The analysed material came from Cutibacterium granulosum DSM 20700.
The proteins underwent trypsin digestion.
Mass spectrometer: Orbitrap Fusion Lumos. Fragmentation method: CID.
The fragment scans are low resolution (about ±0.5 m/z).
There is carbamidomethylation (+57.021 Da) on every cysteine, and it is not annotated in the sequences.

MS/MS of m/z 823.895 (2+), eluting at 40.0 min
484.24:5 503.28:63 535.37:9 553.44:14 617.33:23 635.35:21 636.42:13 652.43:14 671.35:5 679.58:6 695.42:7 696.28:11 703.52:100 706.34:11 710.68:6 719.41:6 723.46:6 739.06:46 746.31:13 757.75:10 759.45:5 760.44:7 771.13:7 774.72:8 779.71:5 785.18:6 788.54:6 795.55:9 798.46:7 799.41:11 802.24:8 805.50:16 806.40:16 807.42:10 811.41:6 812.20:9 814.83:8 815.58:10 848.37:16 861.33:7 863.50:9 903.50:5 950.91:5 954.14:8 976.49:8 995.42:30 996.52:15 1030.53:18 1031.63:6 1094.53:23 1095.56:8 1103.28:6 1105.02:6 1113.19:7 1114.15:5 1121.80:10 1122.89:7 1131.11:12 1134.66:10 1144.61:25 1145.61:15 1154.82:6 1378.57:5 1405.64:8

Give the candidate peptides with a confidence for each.
AVAPTLVM[+15.9949]CANPACR - high

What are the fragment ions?
- 503.28: y4
- 535.37: b6-H2O
- 553.44: b6
- 617.33: y5
- 652.43: b7
- 671.35: y6-NH3
- 703.52: y12(2+)
- 739.06: y13(2+)
- 788.54: y14(2+)
- 799.41: b8
- 814.83: prec-H2O(2+)
- 848.37: y7
- 995.42: y8
- 996.52: y8 13C
- 1030.53: b10
- 1031.63: b10 13C
- 1094.53: y9
- 1095.56: y9 13C
- 1144.61: b11
- 1145.61: b11 13C
- 1405.64: y12

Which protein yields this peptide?
Large ribosomal subunit protein bL32 (rpmF, U1F7Q2), residues 22 to 36.

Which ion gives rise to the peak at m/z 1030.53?
The signal at m/z 1030.53 is annotated b10: the first 10 residues (AVAPTLVMCA), charge 1+.

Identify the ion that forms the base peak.
Peak m/z 703.52 -> y12(2+): the last 12 residues (PTLVMCANPACR), charge 2+.

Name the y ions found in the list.
y4, y5, y7, y8, y9, y12, y13 and y14.